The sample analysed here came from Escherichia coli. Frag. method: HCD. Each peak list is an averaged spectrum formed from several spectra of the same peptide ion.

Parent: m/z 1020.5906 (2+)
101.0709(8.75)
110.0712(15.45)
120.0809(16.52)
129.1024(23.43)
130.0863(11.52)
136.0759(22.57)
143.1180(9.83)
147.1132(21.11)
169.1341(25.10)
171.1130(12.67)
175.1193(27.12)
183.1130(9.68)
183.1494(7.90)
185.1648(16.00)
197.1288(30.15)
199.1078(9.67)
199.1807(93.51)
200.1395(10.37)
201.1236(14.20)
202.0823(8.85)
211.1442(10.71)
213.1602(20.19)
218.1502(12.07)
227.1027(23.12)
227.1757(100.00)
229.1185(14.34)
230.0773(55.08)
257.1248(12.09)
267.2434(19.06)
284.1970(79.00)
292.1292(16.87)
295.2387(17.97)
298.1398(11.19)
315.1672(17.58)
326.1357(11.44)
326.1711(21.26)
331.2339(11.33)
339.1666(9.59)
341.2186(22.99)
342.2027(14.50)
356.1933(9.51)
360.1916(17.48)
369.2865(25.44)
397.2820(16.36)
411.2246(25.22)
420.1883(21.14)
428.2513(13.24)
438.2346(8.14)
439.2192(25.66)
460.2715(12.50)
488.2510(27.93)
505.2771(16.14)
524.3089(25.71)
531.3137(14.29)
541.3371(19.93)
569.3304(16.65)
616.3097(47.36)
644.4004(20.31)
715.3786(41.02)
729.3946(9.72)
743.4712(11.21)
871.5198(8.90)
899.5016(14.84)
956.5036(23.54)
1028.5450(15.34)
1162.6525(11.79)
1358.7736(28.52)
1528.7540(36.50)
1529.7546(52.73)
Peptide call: LLNDILPVYQQVLAELAK, 99%
Modified residues: none
Molecular formula: C95H158N22O27
Share of listed intensity explained: 52%
Bonds covered: 13 of 17
Protein match: 5-methyltetrahydropteroyltriglutamate--homocysteine methyltransferase (metE, P25665)
Organism: Escherichia coli
Stretches of unproven order: D4-I5, P7-V8, Y9-Q10
Interpreted peaks: 227.1757 (b2); 199.1807 (a2); 284.1970 (int(VLA)); 616.3097 (int(PVYQQ)); 715.3786 (int(PVYQQV)); 1358.7736 (y12); 488.2510 (int(PVYQ)); 439.2192 (b4-NH3); 129.1024 (y1-H2O); 341.2186 (b3); 136.0759 (immonium Y); 420.1883 (int(YQQ)); 147.1132 (y1); 644.4004 (y6); 541.3371 (a5); 360.1916 (int(PVY)); 569.3304 (b5); 342.2027 (int(DIL)); 531.3137 (y5); 201.1236 (y2-NH3); 460.2715 (y4); 218.1502 (y2); 1162.6525 (y10); 130.0863 (y1-NH3); 331.2339 (y3); 743.4712 (y7); 200.1395 (y2-H2O); 356.1933 (int(QQV)); 871.5198 (y8); 101.0709 (immonium Q); 438.2346 (b4-H2O)